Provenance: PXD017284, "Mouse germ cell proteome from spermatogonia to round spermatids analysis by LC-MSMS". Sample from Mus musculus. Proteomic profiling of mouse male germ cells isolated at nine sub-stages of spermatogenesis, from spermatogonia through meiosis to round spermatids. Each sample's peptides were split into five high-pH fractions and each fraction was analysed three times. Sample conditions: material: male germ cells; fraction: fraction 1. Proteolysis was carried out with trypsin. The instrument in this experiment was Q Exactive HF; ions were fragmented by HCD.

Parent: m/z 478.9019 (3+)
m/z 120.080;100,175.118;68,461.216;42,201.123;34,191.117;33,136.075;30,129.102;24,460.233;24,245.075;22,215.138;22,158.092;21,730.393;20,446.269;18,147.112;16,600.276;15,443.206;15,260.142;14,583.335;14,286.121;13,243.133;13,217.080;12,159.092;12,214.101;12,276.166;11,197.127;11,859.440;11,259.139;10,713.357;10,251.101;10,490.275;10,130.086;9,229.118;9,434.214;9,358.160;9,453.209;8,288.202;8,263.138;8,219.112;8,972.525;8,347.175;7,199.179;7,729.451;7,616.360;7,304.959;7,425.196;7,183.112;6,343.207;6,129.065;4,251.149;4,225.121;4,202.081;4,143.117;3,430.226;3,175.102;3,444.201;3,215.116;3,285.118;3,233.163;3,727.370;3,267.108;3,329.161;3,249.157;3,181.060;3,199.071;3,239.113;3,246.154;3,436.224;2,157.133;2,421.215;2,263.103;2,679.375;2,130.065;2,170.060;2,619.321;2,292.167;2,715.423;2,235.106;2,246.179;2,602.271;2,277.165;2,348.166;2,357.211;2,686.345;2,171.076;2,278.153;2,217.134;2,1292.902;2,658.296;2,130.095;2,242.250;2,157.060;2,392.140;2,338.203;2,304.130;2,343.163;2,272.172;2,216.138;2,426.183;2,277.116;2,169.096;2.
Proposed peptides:
1) AFDELEFHTVAR - 99%
Modifications: none | Mass error: -7.0 ppm | Share of listed intensity explained: 34% | Cleavages seen: 8 of 11 | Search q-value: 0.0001 | Organism: Mus musculus | Measured neutral mass: 1433.684 Da | Residues whose order the peaks leave open: A1-F2, D3-E4, T9-V10
Fragment matches: immonium F (120.08), y1-NH3 (158.09), y1 (175.12), a2 (191.12), b2 (219.11), y2 (246.15), y5++ (292.17), int DEL (358.16), y7-H2O++ (421.22), y7++ (430.23), y4 (446.27), y5 (583.34), y6 (730.39), y7 (859.44), y8 (972.53)